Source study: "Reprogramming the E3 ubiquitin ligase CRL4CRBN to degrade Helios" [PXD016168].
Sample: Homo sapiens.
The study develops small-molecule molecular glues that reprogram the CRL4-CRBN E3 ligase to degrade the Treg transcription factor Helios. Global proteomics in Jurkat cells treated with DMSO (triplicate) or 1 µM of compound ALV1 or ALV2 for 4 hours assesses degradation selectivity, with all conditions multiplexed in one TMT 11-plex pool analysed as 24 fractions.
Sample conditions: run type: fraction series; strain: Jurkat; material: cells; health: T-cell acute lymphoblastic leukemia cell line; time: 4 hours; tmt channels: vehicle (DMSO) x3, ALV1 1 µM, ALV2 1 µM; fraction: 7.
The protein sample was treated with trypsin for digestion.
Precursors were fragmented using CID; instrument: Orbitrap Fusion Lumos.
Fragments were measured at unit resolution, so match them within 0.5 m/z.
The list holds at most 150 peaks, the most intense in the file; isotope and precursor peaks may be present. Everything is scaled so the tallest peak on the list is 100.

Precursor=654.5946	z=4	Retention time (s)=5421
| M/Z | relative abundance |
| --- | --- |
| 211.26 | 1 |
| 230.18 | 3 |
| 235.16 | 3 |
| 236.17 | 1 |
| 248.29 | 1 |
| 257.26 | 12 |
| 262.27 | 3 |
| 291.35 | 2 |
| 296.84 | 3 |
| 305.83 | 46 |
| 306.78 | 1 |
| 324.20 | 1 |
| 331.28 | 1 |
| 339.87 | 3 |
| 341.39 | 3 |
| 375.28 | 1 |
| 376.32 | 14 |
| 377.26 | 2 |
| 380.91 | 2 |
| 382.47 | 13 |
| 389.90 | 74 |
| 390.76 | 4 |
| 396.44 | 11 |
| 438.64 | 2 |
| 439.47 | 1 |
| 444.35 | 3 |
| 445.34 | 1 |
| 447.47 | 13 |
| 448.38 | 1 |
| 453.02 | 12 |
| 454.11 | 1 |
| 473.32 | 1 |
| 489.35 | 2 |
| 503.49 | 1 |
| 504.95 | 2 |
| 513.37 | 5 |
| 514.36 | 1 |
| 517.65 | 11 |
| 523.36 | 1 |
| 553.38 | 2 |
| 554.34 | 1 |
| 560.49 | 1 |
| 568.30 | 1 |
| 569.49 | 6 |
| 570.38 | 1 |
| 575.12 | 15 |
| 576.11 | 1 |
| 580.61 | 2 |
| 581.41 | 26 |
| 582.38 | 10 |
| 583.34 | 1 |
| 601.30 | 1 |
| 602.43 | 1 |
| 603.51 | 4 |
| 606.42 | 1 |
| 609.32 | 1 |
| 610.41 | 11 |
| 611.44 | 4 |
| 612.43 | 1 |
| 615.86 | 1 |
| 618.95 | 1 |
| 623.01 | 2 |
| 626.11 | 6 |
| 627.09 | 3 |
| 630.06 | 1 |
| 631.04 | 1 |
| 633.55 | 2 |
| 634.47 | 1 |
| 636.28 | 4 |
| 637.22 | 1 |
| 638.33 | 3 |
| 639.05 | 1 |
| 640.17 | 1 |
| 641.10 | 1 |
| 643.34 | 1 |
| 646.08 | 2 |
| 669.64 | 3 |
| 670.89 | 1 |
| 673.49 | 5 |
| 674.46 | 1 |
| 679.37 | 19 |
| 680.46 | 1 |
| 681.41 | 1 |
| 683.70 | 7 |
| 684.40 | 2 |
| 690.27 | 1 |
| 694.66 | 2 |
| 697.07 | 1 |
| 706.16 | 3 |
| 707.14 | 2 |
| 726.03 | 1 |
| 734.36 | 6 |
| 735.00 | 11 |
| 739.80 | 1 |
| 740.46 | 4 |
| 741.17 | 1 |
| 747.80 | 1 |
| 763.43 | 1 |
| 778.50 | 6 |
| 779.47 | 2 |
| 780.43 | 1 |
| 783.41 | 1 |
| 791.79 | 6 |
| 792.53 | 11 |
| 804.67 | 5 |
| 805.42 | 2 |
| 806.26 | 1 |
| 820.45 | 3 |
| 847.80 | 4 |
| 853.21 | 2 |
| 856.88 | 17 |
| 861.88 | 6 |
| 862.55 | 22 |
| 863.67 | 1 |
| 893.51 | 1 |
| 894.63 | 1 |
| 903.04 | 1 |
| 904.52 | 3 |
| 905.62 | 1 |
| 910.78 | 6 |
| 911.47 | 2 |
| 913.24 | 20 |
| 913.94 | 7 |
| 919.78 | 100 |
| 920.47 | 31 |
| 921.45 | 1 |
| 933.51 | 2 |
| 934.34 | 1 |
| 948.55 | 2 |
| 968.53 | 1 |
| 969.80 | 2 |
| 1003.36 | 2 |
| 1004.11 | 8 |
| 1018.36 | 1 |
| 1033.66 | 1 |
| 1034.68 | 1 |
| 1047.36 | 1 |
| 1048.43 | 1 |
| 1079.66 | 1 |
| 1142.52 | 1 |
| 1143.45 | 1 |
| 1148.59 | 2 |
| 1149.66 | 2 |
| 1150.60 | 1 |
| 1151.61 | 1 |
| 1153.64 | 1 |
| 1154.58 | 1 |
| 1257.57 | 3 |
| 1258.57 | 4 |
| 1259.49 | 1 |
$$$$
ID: (tmt)-TLHPLLEDGC(cam)IEDDPAPHK(tmt)
ID confidence: 0.99
Modified residues: a TMT 6/10/11-plex tag on the N-terminus, carbamidomethylation on C10 and a TMT 6/10/11-plex tag on K19 | Precursor error: +1.0 ppm | Intensity explained: 63% | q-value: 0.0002 | Protein's organism: Homo sapiens | Neutral mass: 2614.349 Da | Residues the ladder does not order: T1-L2
Peak labels:
ion	m/z
y2 2+	257.26
b3 2+	291.35
y3 2+	305.83
b4 2+	339.87
y4 2+	341.39
y1	376.32
y1 isotope	377.26
y5 2+	389.90
b5 2+	396.44
b2	444.35
b2 isotope	445.34
y6 2+	447.47
b6 2+	453.02
y7 2+	504.95
y2	513.37
y2 isotope	514.36
b7 2+	517.65
a3	553.38
y8 2+	569.49
b8 2+	575.12
b3	581.41
b3 isotope	582.38
y3	610.41
y3 isotope	611.44
y9 2+	626.11
y16 3+	679.37
y10 2+	706.16
y11 2+	734.36
y5	778.50
y5 isotope	779.47
b12 2+	804.67
y13 2+	856.88
b13 2+	861.88
y14 2+	913.24
b14 2+	919.78